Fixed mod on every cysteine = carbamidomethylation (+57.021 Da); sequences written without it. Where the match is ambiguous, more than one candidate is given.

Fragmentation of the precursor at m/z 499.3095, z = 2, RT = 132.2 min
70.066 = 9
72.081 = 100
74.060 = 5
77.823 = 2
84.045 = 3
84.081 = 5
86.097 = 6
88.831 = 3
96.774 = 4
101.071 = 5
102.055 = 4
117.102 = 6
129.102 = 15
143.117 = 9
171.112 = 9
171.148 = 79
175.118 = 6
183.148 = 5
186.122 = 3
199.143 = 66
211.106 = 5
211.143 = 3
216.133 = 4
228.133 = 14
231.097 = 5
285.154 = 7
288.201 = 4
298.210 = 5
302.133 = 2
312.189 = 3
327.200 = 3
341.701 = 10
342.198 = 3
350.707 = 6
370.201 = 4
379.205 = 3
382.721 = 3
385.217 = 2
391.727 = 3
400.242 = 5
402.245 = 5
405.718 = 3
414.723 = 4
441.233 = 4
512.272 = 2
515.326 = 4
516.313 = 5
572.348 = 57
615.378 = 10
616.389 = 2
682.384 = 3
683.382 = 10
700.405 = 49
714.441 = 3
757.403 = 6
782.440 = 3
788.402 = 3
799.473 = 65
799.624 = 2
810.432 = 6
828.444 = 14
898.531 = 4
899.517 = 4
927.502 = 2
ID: VVVQGINLR, high, 99%
Modified residues: none
Chemical formula: C44H80N14O12
Monoisotopic mass: 996.6080 Da
Error: -3.6 ppm
Share of listed intensity explained: 74%
Backbone bonds with an ion: 7 of 8
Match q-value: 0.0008
Precursor neutral mass: 996.604 Da
Order not shown by the fragments: none
What each peak is: [(175.118, "y1"), (288.201, "y2"), (402.245, "y3"), (515.326, "y4"), (572.348, "y5"), (700.405, "y6"), (350.707, "y6^2"), (799.473, "y7"), (400.242, "y7^2"), (199.143, "b2"), (298.210, "b3"), (385.217, "y3-NH3"), (683.382, "y6-NH3"), (782.440, "y7-NH3"), (391.727, "y7-NH3^2"), (171.148, "a2"), (143.117, "internal GI-CO"), (171.112, "internal GI"), (228.133, "internal VQ"), (285.154, "internal VQG"), (327.200, "internal VVQ"), (72.081, "imm. V"), (84.045, "imm. Q-NH3"), (86.097, "imm. L/I"), (101.071, "imm. Q")]

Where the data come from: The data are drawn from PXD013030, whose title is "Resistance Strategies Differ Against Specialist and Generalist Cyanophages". Conditions of this sample: organism: Synechococcus; treatment: cyanophage infection. Protein digestion was performed with trypsin. The fragmentation method was HCD, and the measurements were made on Q Exactive.